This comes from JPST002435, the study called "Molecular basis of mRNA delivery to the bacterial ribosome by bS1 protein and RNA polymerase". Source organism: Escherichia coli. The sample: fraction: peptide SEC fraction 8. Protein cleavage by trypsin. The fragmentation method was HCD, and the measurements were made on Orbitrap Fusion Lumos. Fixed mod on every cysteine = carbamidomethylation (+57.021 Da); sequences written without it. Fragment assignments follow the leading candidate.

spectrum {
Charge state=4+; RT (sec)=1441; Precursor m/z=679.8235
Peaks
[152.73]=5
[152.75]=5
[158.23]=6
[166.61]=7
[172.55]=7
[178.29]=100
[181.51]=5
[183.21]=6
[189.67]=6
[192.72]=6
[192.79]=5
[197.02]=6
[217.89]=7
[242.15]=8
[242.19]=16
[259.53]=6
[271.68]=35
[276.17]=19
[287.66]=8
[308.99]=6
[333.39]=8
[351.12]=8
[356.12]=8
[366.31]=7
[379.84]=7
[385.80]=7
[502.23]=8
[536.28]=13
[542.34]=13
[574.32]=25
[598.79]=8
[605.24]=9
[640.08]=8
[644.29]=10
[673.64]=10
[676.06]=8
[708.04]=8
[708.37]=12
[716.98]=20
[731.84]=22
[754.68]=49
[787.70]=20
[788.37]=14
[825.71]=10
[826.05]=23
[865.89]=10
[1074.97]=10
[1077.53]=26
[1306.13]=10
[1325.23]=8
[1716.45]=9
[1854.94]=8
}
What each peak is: y2 +TR 276.17, y9(2+) 502.23, y13(2+) 731.84, y15(2+) +HM 865.89, y19(2+) 1074.97, y19(3+) 716.98, y20(3+) +L 754.68, y21(3+) +V 787.70, y22(3+) +N 825.71, b3 +AGL 242.15, internal PHQHGS 644.29, y22(3+)+i 826.05
Proposed peptides:
* AGLNVLMTDAHMPPHQHGSHHGDTR (90%)
Mods: none; Chemical formula: C113H174N40O35S2; Theoretical neutral mass: 2715.2507 Da; Explained intensity: 31%; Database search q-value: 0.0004; Species: Escherichia coli; Order taken from the database: A1-L3, M7-A10, H11-M12, P13-Q16, H17-D23, T24-R25